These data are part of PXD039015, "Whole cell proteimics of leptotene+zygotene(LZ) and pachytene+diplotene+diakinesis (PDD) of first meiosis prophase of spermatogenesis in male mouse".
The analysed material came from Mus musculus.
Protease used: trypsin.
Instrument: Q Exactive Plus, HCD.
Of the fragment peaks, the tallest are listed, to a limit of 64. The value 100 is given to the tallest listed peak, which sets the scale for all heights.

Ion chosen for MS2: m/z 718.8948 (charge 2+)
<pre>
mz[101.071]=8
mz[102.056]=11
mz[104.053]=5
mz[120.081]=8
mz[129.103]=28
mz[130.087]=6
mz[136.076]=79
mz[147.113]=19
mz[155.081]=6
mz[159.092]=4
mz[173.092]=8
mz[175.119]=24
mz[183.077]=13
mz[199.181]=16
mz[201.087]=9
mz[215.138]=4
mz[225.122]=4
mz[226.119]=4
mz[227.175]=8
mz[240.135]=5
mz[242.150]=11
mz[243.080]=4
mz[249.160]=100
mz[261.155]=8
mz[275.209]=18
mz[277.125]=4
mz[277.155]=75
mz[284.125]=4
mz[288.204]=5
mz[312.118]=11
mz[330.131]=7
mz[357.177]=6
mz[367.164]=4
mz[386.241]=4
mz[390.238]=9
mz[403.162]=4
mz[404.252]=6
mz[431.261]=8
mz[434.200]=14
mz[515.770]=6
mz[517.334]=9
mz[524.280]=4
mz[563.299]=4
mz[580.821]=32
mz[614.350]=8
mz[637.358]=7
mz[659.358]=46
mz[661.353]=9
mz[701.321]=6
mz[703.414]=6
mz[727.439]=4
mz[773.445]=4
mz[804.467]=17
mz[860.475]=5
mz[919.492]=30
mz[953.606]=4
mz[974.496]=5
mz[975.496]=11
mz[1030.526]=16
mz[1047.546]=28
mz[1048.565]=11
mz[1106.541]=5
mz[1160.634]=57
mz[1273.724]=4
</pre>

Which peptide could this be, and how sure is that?
YLLQDTWLEKK (near certain)

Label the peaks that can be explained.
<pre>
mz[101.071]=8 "Imm-Q"
mz[102.056]=11 "Imm-E"
mz[104.053]=5 "?"
mz[120.081]=8 "?"
mz[129.103]=28 "y1-18"
mz[130.087]=6 "y1-17"
mz[136.076]=79 "Imm-Y"
mz[147.113]=19 "y1"
mz[155.081]=6 "?"
mz[159.092]=4 "Imm-W"
mz[173.092]=8 "?"
mz[175.119]=24 "?"
mz[183.077]=13 "?"
mz[199.181]=16 "internal LL-28"
mz[201.087]=9 "?"
mz[215.138]=4 "?"
mz[225.122]=4 "?"
mz[226.119]=4 "?"
mz[227.175]=8 "internal LL"
mz[240.135]=5 "?"
mz[242.150]=11 "internal LQ"
mz[243.080]=4 "?"
mz[249.160]=100 "a2"
mz[261.155]=8 "?"
mz[275.209]=18 "y2"
mz[277.125]=4 "?"
mz[277.155]=75 "b2"
mz[284.125]=4 "?"
mz[288.204]=5 "?"
mz[312.118]=11 "?"
mz[330.131]=7 "?"
mz[357.177]=6 "internal LQD"
mz[367.164]=4 "?"
mz[386.241]=4 "y3-18"
mz[390.238]=9 "b3"
mz[403.162]=4 "internal DTW"
mz[404.252]=6 "y3"
mz[431.261]=8 "?"
mz[434.200]=14 "?"
mz[515.770]=6 "y8-17^2"
mz[517.334]=9 "y4"
mz[524.280]=4 "y8^2"
mz[563.299]=4 "?"
mz[580.821]=32 "y9^2"
mz[614.350]=8 "?"
mz[637.358]=7 "y10^2"
mz[659.358]=46 "?"
mz[661.353]=9 "?"
mz[701.321]=6 "?"
mz[703.414]=6 "y5"
mz[727.439]=4 "?"
mz[773.445]=4 "?"
mz[804.467]=17 "y6"
mz[860.475]=5 "?"
mz[919.492]=30 "y7"
mz[953.606]=4 "?"
mz[974.496]=5 "?"
mz[975.496]=11 "?"
mz[1030.526]=16 "y8-17"
mz[1047.546]=28 "y8"
mz[1048.565]=11 "?"
mz[1106.541]=5 "?"
mz[1160.634]=57 "y9"
mz[1273.724]=4 "y10"
</pre>
Likely also present: EAEMDSIPMGLNK, charge 2, m/z 717.83; its peaks: b2 = 201.087 | y2 = 261.155 | b3 = 330.131 | y4 = 431.261 | y6 = 659.358 | y9 = 974.496